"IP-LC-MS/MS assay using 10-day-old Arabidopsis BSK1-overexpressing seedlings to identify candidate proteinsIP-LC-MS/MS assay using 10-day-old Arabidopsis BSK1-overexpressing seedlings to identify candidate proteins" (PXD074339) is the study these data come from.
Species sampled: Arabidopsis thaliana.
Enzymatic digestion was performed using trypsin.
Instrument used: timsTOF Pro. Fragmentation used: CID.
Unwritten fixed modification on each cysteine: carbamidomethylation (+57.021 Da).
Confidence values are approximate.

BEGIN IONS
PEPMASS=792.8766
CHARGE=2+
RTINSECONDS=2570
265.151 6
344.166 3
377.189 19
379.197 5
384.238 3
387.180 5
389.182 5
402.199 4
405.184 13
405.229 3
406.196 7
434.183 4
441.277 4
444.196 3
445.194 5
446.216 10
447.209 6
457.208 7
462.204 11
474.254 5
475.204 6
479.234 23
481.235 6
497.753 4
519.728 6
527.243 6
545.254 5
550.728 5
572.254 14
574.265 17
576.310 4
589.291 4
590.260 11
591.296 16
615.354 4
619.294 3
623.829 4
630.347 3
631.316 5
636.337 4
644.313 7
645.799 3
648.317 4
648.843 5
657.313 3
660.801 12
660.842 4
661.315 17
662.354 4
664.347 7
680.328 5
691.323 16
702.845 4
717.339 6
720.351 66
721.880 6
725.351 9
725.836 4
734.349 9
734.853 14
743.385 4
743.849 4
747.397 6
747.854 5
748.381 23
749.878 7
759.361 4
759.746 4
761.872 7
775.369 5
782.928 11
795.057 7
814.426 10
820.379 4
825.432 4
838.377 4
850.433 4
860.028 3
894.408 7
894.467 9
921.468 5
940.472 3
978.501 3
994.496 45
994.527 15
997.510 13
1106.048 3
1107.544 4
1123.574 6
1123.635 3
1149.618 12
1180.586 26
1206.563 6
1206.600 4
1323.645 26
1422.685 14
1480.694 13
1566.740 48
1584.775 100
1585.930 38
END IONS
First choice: SGPYGQTFRPDNFV
Posterior probability: 99%
Theoretical neutral mass: 1583.7369 Da
Precursor error: +1.1 ppm
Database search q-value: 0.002
Neutral mass: 1583.739 Da
Stretches of unproven order: S1-Y4, P10-D11
Interpreted peaks: y2 at 265.151 | y3 at 379.197 | b4 at 405.184 | b5-H2O at 444.196 | b5 at 462.204 | b9^2+ at 497.753 | b6-H2O at 572.254 | y5-NH3 at 574.265 | b6 at 590.260 | b12^2+ at 660.801 | b7 at 691.323 | b13-H2O^2+ at 725.351 | b13-NH3^2+ at 725.836 | b13^2+ at 734.349 | b13^2+ M+1 at 734.853 | y6 at 747.397 | b8-H2O at 820.379 | b8 at 838.377 | y7 at 894.467 | b9 at 994.496 | y9 at 1123.574 | y10 at 1180.586 | b11 at 1206.563 | y12-H2O at 1422.685 | y13-NH3 at 1480.694